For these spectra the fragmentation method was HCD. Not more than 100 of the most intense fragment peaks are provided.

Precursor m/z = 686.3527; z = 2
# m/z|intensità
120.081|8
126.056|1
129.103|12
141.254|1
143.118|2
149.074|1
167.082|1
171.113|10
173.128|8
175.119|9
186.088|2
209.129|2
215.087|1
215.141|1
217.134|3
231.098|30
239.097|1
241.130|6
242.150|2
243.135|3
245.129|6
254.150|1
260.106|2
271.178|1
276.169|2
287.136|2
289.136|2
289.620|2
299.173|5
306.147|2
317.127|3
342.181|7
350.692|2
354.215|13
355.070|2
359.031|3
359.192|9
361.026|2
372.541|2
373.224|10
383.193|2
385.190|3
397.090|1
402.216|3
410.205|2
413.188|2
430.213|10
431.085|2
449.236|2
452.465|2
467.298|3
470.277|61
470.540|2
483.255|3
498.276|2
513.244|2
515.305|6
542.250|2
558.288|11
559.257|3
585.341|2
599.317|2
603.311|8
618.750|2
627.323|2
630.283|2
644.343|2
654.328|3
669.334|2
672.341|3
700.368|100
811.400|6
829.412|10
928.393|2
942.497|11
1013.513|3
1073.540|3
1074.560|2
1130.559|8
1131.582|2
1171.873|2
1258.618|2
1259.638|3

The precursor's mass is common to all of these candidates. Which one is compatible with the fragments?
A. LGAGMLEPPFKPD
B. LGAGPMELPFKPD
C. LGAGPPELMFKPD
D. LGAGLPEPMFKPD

A

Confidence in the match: confident
Annotation: 120.081 imm F, 143.118 a(2), 171.113 b(2), 186.088 int(GAG), 215.141 int(LE-28), 217.134 int(PF-28), 231.098 y(2), 242.150 b(3), 243.135 int(LE), 245.129 int(PF), 260.106 int(AGM), 271.178 a(4), 276.169 int(FK), 299.173 b(4), 317.127 int(GAGM), 342.181 int(PPF), 350.692 y(6)(2+), 359.192 y(3), 373.224 int(PFK), 402.216 a(5), 430.213 b(5), 470.277 int(PPFK), 603.311 y(5), 644.343 a(7), 654.328 b(7)-18, 672.341 b(7), 700.368 y(6), 811.400 y(7)-18, 829.412 y(7), 942.497 y(8), 1013.513 b(10), 1073.540 y(9), 1130.559 y(10), 1258.618 y(12)